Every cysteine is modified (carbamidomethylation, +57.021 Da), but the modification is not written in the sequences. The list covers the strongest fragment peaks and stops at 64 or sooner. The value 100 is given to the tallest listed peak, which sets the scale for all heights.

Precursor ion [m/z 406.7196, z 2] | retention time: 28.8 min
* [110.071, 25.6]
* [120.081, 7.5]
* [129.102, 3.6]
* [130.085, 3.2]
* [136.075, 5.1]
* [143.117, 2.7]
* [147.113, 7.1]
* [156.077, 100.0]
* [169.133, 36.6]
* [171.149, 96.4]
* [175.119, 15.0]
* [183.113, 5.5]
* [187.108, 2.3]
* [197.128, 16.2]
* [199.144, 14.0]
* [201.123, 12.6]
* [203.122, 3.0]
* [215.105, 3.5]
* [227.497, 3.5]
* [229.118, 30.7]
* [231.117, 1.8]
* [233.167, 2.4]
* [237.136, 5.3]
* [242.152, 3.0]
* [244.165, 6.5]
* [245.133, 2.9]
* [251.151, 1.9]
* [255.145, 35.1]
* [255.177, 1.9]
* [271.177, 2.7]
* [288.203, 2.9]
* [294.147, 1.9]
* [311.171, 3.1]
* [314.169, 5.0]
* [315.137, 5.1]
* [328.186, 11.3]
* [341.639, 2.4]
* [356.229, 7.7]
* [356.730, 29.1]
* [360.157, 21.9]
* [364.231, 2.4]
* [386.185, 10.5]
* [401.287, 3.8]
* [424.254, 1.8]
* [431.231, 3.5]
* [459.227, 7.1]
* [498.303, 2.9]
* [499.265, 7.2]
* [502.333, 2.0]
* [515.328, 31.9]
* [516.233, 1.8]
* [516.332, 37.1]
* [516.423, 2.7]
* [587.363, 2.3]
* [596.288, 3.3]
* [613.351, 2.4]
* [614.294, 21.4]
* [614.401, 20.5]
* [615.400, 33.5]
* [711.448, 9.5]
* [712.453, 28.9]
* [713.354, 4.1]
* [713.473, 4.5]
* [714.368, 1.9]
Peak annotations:
156.077 y1 +H
255.145 y2 +V
386.185 y3 +M
499.265 y4 +L
614.294 y5 +D
713.354 y6 +V
199.144 b2 +VV
314.169 b3 +D
596.288 y5-H2O
171.149 a2
201.123 internal-DL-CO
203.122 internal-MV-CO
229.118 internal-DL
231.117 internal-MV
328.186 internal-VDL
360.157 internal-DLM
459.227 internal-VDLM
110.071 immonium H
Candidates, best first:
1. VVDLMVH: 0.99
Chemical formula: C36H61N9O10S | Monoisotopic mass: 811.4262 Da | Error: -1.9 ppm | Matched intensity: 52% | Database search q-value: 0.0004 | Protein's organism: Bos taurus | Measured neutral mass: 811.425 Da | Specificity: one end was not made by the enzyme

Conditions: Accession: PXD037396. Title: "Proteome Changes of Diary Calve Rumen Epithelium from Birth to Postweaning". Species: Bos taurus. Sample details: strain: Holstein; material: rumen epithelium. Digest: trypsin. Instrument and fragmentation method: Q Exactive HF, HCD.